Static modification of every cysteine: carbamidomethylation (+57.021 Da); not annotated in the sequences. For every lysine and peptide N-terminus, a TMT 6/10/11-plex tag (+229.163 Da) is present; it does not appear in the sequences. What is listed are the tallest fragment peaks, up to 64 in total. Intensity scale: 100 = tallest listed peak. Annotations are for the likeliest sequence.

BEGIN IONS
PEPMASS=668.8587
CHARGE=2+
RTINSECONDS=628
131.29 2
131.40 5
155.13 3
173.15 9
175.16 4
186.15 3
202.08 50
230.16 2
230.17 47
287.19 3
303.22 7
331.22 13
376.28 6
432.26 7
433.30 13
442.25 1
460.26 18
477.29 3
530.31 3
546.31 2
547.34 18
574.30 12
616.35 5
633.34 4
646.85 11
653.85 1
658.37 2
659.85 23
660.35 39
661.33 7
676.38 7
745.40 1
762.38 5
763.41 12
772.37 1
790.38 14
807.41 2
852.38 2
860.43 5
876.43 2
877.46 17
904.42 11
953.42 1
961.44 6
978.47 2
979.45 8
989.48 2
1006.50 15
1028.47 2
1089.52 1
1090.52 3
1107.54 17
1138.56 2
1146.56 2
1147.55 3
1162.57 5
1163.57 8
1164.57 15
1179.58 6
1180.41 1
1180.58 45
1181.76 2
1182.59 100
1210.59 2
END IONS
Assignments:
| m/z | ion |
|---|---|
| 230.17 | cleaved tag |
| 303.22 | a1 |
| 331.22 | b1 |
| 376.28 | y1 |
| 432.26 | a2 |
| 433.30 | y2 |
| 442.25 | b2-H2O |
| 460.26 | b2 |
| 530.31 | y3-NH3 |
| 546.31 | a3 |
| 547.34 | y3 |
| 574.30 | b3 |
| 633.34 | a4 |
| 658.37 | y4-H2O |
| 659.85 | prec-H2O^2 |
| 660.35 | prec-NH3^2 |
| 661.33 | b4 |
| 676.38 | y4 |
| 745.40 | y5-H2O |
| 762.38 | a5 |
| 763.41 | y5 |
| 772.37 | b5-H2O |
| 790.38 | b5 |
| 860.43 | y6-NH3 |
| 876.43 | a6 |
| 877.46 | y6 |
| 904.42 | b6 |
| 961.44 | b7 |
| 989.48 | y7-NH3 |
| 1006.50 | y7 |
What it could be:
* TENSENGK 99%
Modifications: only the fixed ones; Molecular formula: C49[13C]8H95N13[15N]2O21; Theoretical neutral mass: 1335.7036 Da; Error: -0.6 ppm; Explained intensity: 49%; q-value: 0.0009; Peptide ends: one end was not made by the enzyme; Residues the ladder does not order: none

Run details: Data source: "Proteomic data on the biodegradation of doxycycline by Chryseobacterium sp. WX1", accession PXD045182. Species sampled: Chryseobacterium sp. P567. Sample conditions: strain: WX1; material: cells; time: 24 h; medium: doxycycline degradation medium. Protease used: trypsin. MS/MS on Orbitrap Exploris 480, fragmentation by HCD.